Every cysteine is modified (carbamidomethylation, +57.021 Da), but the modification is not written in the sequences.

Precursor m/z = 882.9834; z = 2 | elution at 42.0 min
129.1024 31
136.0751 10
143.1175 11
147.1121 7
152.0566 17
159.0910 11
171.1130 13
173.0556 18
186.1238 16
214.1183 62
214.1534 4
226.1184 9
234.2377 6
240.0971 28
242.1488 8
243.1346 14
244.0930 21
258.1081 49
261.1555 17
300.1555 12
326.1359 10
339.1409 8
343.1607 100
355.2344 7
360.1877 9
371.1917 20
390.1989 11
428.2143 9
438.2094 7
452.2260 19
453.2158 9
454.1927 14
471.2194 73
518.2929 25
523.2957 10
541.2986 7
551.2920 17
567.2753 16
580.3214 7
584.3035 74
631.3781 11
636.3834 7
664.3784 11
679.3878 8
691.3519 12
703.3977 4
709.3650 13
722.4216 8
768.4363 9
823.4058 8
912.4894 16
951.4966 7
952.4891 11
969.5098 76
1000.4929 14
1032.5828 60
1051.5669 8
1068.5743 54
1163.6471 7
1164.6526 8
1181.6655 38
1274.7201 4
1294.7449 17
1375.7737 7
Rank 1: [+43.0058]-GLEQLLVGGSHLKENK
Confidence in the match: 99%
Other candidates: -
PTMs: carbamylation on the N-terminus
Calculated mass: 1763.9530 Da
Precursor error: -0.4 ppm
Bond coverage: 13 of 15
Organism: Homo sapiens
Neutral mass: 1763.952 Da
Fragment assignments: y1 at 147.1121; y2 at 261.1555; y3 at 390.1989; y4 at 518.2929; y5 at 631.3781; y6 at 768.4363; y8 at 912.4894; y9 at 969.5098; y10 at 1068.5743; y11 at 1181.6655; y12 at 1294.7449; b2 at 214.1183; b3 at 343.1607; b4 at 471.2194; b5 at 584.3035; b13 at 1375.7737; y1-H2O at 129.1024; y9-H2O at 951.4966; y9-NH3 at 952.4891; y11-H2O at 1163.6471; y13-NH3++ at 703.3977; b4-NH3 at 454.1927; b5-NH3 at 567.2753; a2 at 186.1238; int QL-CO at 214.1534; int EQ-H2O at 240.0971; int QL at 242.1488; int LE at 243.1346; int EN at 244.0930; int EQ at 258.1081; int GGSH at 339.1409; int QLL at 355.2344; int LEQ at 371.1917; y11-H2O 13C at 1164.6526

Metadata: Sample source (organism): Homo sapiens. Experimental condition: material: lung tissue; clinical group: lung squamous cell carcinoma tumor; method: label-free LC-MS/MS, Q Exactive, basic reversed-phase fractionation; fraction: bRPLC fraction 05. Proteins were proteolysed with trypsin. For these spectra the fragmentation method was HCD.